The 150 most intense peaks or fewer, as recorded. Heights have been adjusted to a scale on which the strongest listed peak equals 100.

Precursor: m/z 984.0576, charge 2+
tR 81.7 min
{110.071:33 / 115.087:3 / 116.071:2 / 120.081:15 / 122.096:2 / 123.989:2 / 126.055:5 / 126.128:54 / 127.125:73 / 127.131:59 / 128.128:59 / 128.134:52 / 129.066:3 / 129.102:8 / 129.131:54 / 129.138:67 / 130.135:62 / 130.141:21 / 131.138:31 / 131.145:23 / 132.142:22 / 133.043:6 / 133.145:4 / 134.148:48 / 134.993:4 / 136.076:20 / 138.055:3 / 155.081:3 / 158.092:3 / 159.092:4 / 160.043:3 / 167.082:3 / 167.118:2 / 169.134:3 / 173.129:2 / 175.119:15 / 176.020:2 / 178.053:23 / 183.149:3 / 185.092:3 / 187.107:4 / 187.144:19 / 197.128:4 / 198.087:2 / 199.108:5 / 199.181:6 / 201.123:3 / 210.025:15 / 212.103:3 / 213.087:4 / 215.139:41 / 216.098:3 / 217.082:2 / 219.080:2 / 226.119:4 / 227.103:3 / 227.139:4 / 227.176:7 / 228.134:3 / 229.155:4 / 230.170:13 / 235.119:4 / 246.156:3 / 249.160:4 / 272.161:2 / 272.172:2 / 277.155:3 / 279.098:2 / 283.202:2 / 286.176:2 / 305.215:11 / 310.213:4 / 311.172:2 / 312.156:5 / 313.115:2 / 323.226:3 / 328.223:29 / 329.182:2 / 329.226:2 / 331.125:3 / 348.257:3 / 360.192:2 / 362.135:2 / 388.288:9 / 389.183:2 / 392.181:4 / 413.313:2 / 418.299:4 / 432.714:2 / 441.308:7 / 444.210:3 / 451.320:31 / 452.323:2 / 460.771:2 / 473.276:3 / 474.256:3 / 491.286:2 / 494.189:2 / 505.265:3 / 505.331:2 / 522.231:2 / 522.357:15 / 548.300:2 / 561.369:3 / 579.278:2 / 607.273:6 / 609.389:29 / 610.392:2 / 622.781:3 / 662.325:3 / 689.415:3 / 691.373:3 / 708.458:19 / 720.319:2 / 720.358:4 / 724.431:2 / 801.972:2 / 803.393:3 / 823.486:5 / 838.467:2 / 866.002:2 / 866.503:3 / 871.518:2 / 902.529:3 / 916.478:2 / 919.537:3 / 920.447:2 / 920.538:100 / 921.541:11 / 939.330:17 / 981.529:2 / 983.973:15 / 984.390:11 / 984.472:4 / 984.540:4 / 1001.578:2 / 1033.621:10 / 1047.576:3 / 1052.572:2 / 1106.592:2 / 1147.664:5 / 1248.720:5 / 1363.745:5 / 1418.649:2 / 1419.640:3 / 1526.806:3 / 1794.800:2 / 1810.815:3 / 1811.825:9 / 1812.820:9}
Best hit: TIILYDTNLPDVSAK[TMTpro]
Assignment confidence: near certain
Alternatives: none found
Theoretical neutral mass: 1966.0947 Da
Mass error: +3.0 ppm
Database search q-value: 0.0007
Protein: Ketohexokinase (Khk, P97328)
Location: 109-123
Organism: Mus musculus
Measured neutral mass: 1966.101 Da
Identified fragments:
m/z 451.320: y1 +K[TMTpro]
m/z 522.357: y2 +A
m/z 609.389: y3 +S
m/z 708.458: y4 +V
m/z 823.486: y5 +D
m/z 920.538: y6 +P
m/z 1033.621: y7 +L
m/z 1147.664: y8 +N
m/z 1248.720: y9 +T
m/z 1363.745: y10 +D
m/z 1526.806: y11 +Y
m/z 215.139: b2 +TI
m/z 328.223: b3 +I
m/z 441.308: b4 +L
m/z 1047.576: b9
m/z 505.331: y2-17
m/z 902.529: y6-18
m/z 197.128: b2-18
m/z 310.213: b3-18
m/z 916.478: b8-18
m/z 187.144: a2
m/z 413.313: a4
m/z 185.092: PD-28 internal
m/z 187.107: VS internal
m/z 198.087: TN-18 internal
m/z 199.181: II-28 internal
m/z 213.087: PD internal
m/z 216.098: TN internal
m/z 217.082: DT internal
m/z 227.176: II internal
m/z 228.134: NL internal
m/z 249.160: LY-28 internal
m/z 277.155: LY internal
m/z 279.098: YD internal
m/z 311.172: TNL-18 internal
m/z 312.156: PDV internal
m/z 313.115: DTN-18 internal
m/z 329.182: TNL internal
m/z 331.125: DTN internal
m/z 392.181: LYD internal
m/z 444.210: DTNL internal
m/z 494.189: YDTN internal
m/z 505.265: ILYD internal
m/z 136.076: imm Y
m/z 305.215: tag ion
m/z 126.128: tag reporter
m/z 127.125: tag reporter
m/z 127.131: tag reporter
m/z 128.128: tag reporter
m/z 128.134: tag reporter
m/z 129.131: tag reporter
m/z 129.138: tag reporter
m/z 130.135: tag reporter
m/z 130.141: tag reporter
m/z 131.138: tag reporter
m/z 131.145: tag reporter
m/z 132.142: tag reporter
m/z 133.145: tag reporter
m/z 134.148: tag reporter
m/z 329.226: b3+i
m/z 452.323: y1+i
m/z 610.392: y3+i
m/z 921.541: y6+i

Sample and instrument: Species listed for the study: Acyrthosiphon pisum and Mus musculus. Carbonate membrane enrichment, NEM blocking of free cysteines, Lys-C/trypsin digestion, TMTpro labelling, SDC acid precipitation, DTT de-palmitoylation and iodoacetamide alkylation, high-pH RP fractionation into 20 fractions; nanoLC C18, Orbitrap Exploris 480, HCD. Experimental condition: material: tissue membrane protein fraction (pooled TMT mix of six tissues); tmt channels: kidney, heart, brain, liver, brown adipose tissue, white adipose tissue (2 replicates each), tissue mixture; extract: SDC-ACE enriched de-palmitoylated peptides; method: TMTpro labelling, high pH RP fractionation, Orbitrap Exploris 480, HCD; fraction: high pH fraction 04. The sample was digested using trypsin. MS2 fragmentation method: HCD.